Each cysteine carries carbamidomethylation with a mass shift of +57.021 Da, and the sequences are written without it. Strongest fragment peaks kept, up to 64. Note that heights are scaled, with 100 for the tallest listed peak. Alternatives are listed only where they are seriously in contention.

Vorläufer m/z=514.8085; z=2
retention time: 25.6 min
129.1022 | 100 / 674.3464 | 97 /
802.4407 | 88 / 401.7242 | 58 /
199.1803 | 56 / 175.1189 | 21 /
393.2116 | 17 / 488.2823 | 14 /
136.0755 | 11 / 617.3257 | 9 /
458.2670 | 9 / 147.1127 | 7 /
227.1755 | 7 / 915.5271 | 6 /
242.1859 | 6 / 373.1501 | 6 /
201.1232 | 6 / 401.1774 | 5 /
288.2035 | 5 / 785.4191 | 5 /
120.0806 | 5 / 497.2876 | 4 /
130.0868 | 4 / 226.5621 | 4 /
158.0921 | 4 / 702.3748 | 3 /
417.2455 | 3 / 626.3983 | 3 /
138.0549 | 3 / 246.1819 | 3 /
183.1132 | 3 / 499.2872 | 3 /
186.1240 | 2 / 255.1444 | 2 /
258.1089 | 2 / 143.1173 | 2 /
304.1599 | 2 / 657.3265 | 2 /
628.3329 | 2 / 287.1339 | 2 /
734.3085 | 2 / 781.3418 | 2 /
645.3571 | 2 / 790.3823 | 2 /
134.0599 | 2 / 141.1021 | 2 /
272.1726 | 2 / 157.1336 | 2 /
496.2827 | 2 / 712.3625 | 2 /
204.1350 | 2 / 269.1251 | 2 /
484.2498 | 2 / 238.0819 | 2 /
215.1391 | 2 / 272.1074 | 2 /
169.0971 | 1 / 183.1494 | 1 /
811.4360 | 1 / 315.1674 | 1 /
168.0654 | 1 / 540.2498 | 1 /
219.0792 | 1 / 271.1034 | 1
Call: LIKGEAIER
Confidence in the match: 50%
Alternative assignments: LLKGEAIER 50%
The sequence fits with Ile and with Leu.
Measured neutral mass: 1027.602 Da
Peak annotations (top candidate):
129.1022 | 100 "n/a" / 674.3464 | 97 "y6" /
802.4407 | 88 "y7" / 401.7242 | 58 "y7^2" /
199.1803 | 56 "a2" / 175.1189 | 21 "y1" /
393.2116 | 17 "y7-NH3^2" / 488.2823 | 14 "y4" /
136.0755 | 11 "n/a" / 617.3257 | 9 "y5" /
458.2670 | 9 "y8^2" / 147.1127 | 7 "n/a" /
227.1755 | 7 "b2" / 915.5271 | 6 "y8" /
242.1859 | 6 "internal IK" / 373.1501 | 6 "n/a" /
201.1232 | 6 "n/a" / 401.1774 | 5 "n/a" /
288.2035 | 5 "n/a" / 785.4191 | 5 "y7-NH3" /
120.0806 | 5 "n/a" / 497.2876 | 4 "n/a" /
130.0868 | 4 "n/a" / 226.5621 | 4 "n/a" /
158.0921 | 4 "y1-NH3" / 702.3748 | 3 "n/a" /
417.2455 | 3 "y3" / 626.3983 | 3 "n/a" /
138.0549 | 3 "n/a" / 246.1819 | 3 "n/a" /
183.1132 | 3 "n/a" / 499.2872 | 3 "n/a" /
186.1240 | 2 "internal KG" / 255.1444 | 2 "n/a" /
258.1089 | 2 "internal GEA" / 143.1173 | 2 "n/a" /
304.1599 | 2 "y2" / 657.3265 | 2 "y6-NH3" /
628.3329 | 2 "n/a" / 287.1339 | 2 "y2-NH3" /
734.3085 | 2 "n/a" / 781.3418 | 2 "n/a" /
645.3571 | 2 "n/a" / 790.3823 | 2 "n/a" /
134.0599 | 2 "n/a" / 141.1021 | 2 "n/a" /
272.1726 | 2 "n/a" / 157.1336 | 2 "n/a" /
496.2827 | 2 "n/a" / 712.3625 | 2 "n/a" /
204.1350 | 2 "n/a" / 269.1251 | 2 "n/a" /
484.2498 | 2 "n/a" / 238.0819 | 2 "n/a" /
215.1391 | 2 "n/a" / 272.1074 | 2 "n/a" /
169.0971 | 1 "n/a" / 183.1494 | 1 "n/a" /
811.4360 | 1 "n/a" / 315.1674 | 1 "internal KGE" /
168.0654 | 1 "n/a" / 540.2498 | 1 "n/a" /
219.0792 | 1 "n/a" / 271.1034 | 1 "n/a"

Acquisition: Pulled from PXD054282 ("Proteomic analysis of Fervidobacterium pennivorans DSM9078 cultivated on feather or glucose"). Source organism: Fervidobacterium pennivorans DSM 9078. Sample details: strain: DSM 9078; genome: CP003260. The proteins were cleaved with trypsin. These spectra were measured on Orbitrap Exploris 480.